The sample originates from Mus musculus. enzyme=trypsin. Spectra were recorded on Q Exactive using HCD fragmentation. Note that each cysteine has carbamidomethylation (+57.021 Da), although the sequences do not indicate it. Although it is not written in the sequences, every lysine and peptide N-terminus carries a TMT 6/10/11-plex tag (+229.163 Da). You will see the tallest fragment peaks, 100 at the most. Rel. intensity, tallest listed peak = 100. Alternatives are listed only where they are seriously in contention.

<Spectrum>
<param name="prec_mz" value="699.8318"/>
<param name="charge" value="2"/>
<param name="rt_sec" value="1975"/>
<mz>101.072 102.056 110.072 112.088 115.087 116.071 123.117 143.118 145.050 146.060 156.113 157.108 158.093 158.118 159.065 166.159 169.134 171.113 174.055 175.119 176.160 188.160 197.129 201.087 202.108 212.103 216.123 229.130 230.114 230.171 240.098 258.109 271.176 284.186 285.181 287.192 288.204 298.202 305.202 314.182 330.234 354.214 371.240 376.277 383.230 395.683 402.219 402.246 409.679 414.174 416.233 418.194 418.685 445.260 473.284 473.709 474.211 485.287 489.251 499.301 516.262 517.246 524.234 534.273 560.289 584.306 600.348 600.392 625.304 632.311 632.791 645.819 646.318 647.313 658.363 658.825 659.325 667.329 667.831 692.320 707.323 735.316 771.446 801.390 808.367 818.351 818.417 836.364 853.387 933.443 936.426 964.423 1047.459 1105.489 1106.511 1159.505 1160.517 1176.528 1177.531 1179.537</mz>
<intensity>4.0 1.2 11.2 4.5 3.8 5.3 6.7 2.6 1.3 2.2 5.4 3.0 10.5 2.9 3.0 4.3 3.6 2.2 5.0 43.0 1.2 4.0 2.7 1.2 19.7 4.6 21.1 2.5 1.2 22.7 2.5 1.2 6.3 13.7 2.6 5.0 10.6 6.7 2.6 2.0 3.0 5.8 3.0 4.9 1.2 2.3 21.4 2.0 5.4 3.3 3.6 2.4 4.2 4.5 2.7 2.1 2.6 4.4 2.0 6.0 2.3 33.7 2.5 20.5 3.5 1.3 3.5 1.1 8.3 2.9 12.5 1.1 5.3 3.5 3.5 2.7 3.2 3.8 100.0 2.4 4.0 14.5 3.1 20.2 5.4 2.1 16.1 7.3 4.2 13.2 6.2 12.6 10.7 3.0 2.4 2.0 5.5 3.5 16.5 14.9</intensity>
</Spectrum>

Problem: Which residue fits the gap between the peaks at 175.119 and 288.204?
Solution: The step is 113.085; leucine or isoleucine (L/I) has residue mass 113.084 and matches it.

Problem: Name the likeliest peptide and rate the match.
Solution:
- GDDW[+31.9898]TQM[+15.9949]LR: fairly confident

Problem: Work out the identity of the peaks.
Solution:
101.072 immonium Q
112.088 immonium R-NH3
157.108 y1-H2O
158.093 y1-NH3
175.119 y1
230.171 cleaved tag
271.176 y2-NH3
287.192 b1
288.204 y2
371.240 y3-CH4SO
402.219 b2
489.251 a3
499.301 y4-CH4SO
517.246 b3
600.348 y5-CH4SO
647.313 y5-NH3
667.831 parent-CH4SO(2+)
707.323 a4
735.316 b4
808.367 a5
818.351 b5-H2O
818.417 y6-CH4SO
836.364 b5
933.443 y7-CH4SO
936.426 a6
964.423 b6
1047.459 b7-CH4SO

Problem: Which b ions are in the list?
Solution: b1, b2, b3, b4, b5 and b6.

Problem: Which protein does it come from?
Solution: Threonine synthase-like 2 (Thnsl2, Q80W22), residues 456 to 464.

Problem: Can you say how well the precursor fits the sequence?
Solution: The error is +3.0 ppm relative to the theoretical m/z of 699.8297.